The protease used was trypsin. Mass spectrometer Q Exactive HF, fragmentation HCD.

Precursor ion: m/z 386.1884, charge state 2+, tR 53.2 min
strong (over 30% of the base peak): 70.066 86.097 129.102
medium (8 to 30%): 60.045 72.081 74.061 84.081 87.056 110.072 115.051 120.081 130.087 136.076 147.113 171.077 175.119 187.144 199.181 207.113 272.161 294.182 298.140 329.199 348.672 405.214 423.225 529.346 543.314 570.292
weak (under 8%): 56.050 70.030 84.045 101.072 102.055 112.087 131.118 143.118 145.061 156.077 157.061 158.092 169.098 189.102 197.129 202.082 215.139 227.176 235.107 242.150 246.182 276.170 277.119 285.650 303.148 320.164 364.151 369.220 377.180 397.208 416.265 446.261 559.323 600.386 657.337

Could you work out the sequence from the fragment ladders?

Taking the precursor at m/z 386.1884 with its charge of 2+, we get a neutral mass of 770.362 Da.

y ladder (C-terminus first), start = water + proton (19.018):
y1 147.113: +128.095 = K
y2 294.182: +147.069 = F
y3 423.225: +129.043 = E
y4 570.292: +147.067 = F
Remaining mass between the last y ion and MH+: 201.08 = a gap consistent with N + S

b-ion ladder, read starting at the N-terminus, from a single proton (1.007):
b 115.051: +114.044 = a mass that would fit N, or G + G
b 202.082: +87.031 = S

Combined: [114.044 Da]SFEFK. These steps give only the mass of each gap.

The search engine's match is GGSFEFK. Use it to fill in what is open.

- GG: calculated 114.043, observed 114.044
Calculated mass 770.360 Da; observed 770.362 Da.

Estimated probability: 98%
Ion assignments: 60.05: Imm-S | 84.05: Imm-E-H2O | 84.08: Imm-K-NH3 | 87.06: a2 | 102.06: Imm-E | 115.05: b2 | 120.08: Imm-F | 129.10: y1-H2O | 130.09: y1-NH3 | 147.11: y1 | 202.08: b3 | 276.17: y2-H2O | 285.65: y4++ | 294.18: y2 | 320.16: y5-H2O++ | 348.67: y6-H2O++ | 364.15: internal SFE | 377.18: precursor-H2O++ | 405.21: y3-H2O | 423.23: y3 | 570.29: y4